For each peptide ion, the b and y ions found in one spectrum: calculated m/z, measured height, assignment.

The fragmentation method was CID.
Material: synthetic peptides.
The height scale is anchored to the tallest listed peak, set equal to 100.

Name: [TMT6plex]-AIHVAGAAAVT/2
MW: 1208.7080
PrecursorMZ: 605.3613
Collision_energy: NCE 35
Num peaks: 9
389.7423 2 b6^2
425.2608 9 b7^2
460.7794 30 b8^2
496.2979 100 b9^2
545.8322 58 b10^2
551.3503 1 b3
650.4187 2 b4
721.4558 2 b5
849.5144 1 b7

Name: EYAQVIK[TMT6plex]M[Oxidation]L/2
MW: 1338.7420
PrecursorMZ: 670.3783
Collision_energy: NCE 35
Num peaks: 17
279.1373 15 y2
293.1132 4 b2
364.1503 3 b3
424.7775 2 y5^2
488.8068 14 y6^2
492.2089 11 b4
524.3253 27 y7^2
531.3133 10 b7^2
591.2773 51 b5
604.8310 96 b8^2
636.3952 100 y3
704.3614 23 b6
749.4792 87 y4
848.5477 35 y5
976.6063 8 y6
1047.6433 4 y7
1061.6193 22 b7

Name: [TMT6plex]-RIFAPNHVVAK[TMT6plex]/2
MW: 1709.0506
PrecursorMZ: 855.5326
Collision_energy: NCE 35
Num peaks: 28
376.2757 64 y1
386.2713 22 b1
447.3128 84 y2
448.7794 12 y6^2
464.7820 3 b6^2
497.3058 4 y7^2
499.3554 7 b2
533.3114 32 b7^2
546.3813 94 y3
582.8456 24 b8^2
632.3798 25 b9^2
645.4497 42 y4
646.4238 32 b3
662.9006 3 y10^2
667.8984 16 b10^2
717.4609 54 b4
782.5086 30 y5
814.5137 8 b5
896.5515 5 y6
928.5566 29 b6
993.6043 100 y7
1064.6414 29 y8
1065.6155 40 b7
1164.6840 54 b8
1211.7098 28 y9
1263.7523 62 b9
1324.7938 37 y10
1334.7894 46 b10